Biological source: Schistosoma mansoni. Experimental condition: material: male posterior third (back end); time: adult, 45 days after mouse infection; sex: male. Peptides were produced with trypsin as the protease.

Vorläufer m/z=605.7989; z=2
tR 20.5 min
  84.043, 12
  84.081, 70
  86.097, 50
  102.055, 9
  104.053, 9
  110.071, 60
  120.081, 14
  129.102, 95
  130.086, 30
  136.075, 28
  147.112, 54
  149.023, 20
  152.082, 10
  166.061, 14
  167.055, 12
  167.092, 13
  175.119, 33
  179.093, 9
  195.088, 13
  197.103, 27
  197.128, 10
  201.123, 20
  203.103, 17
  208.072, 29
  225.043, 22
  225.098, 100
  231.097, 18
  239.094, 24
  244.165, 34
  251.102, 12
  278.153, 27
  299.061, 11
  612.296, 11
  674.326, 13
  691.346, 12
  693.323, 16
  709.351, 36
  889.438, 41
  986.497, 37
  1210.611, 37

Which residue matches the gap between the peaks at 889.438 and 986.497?
It works out to 97.059, which fits proline (P) (residue mass 97.053).

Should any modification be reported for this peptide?
The answer is no.

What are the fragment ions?
147.112 y1
278.153 y2
693.323 y6
889.438 y8
986.497 y9
225.098 b2
129.102 y1-H2O
130.086 y1-NH3
197.103 a2
612.296 internal PVSNVD
84.081 immonium K-NH3
104.053 immonium M
110.071 immonium H

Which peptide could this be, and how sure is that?
SHPPVSNVDMK
P(correct): 99%

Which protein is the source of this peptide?
Ras-related protein Rab-25 (G4LZE2), residues 183 to 193.

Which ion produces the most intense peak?
Ion: b2. m/z: 225.098. Corresponds to the first 2 residues (SH), charge 1+.

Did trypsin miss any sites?
None were missed.